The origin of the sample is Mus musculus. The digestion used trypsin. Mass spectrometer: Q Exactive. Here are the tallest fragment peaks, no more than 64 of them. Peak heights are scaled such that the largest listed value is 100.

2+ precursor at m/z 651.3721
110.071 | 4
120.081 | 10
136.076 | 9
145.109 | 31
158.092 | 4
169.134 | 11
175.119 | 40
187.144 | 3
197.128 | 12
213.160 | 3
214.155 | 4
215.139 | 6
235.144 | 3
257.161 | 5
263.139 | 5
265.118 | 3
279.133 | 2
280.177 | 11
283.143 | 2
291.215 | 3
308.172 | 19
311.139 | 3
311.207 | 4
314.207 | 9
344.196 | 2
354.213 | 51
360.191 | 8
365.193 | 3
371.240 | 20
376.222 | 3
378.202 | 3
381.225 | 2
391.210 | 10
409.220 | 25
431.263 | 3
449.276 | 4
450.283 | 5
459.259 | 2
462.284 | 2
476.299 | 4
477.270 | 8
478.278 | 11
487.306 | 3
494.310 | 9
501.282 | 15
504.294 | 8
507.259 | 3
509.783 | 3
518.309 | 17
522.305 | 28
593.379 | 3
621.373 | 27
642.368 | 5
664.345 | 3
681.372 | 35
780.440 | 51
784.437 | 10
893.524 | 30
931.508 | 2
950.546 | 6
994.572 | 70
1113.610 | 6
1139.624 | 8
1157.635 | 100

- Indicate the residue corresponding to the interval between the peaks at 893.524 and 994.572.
  Gap: 101.048 | Match: threonine (T) | Residue mass: 101.048

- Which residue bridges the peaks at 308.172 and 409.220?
  The gap is 101.048, which matches threonine (T), residue mass 101.048.

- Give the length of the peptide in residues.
  Peptide length = 9 residues.

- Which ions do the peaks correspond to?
  y1 +R: 175.119
y3 +PV: 371.240
y4 +F: 518.309
y5 +Y: 681.372
y6 +V: 780.440
y7 +I: 893.524
y8 +T: 994.572
b1 +[iTRAQ4plex]-Y: 308.172
b2 +T: 409.220
b3 +I: 522.305
b4 +V: 621.373
b5 +Y: 784.437
b6 +F: 931.508
y1-NH3: 158.092
y2-NH3: 257.161
y3-NH3: 354.213
y4-NH3: 501.282
y5-NH3: 664.345
b2-H2O: 391.210
b3-H2O: 504.294
a1: 280.177
a2: 381.225
a3: 494.310
a4: 593.379
parent-H2O²⁺: 642.368
int(PV-CO): 169.134
int(TI-CO): 187.144
int(PV): 197.128
int(IV): 213.160
int(TI): 215.139
int(VY-CO): 235.144
int(VY): 263.139
int(YF-CO): 283.143
int(YF): 311.139
int(TIV): 314.207
int(FPV): 344.196
int(IVY): 376.222
int(TIVY): 477.270
int(VYFP): 507.259
immonium F: 120.081
immonium Y: 136.076
intact tag: 145.109

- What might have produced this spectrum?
  [iTRAQ4plex]-YTIVYFPVR (0.99)

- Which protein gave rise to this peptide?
  Glutathione S-transferase P 1 (Gstp1, P19157), residues 4 to 12.

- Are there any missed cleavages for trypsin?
  No missed cleavages.

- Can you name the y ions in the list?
  y1, y3, y4, y5, y6, y7 and y8.

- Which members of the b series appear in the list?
  b1, b2, b3, b4, b5 and b6.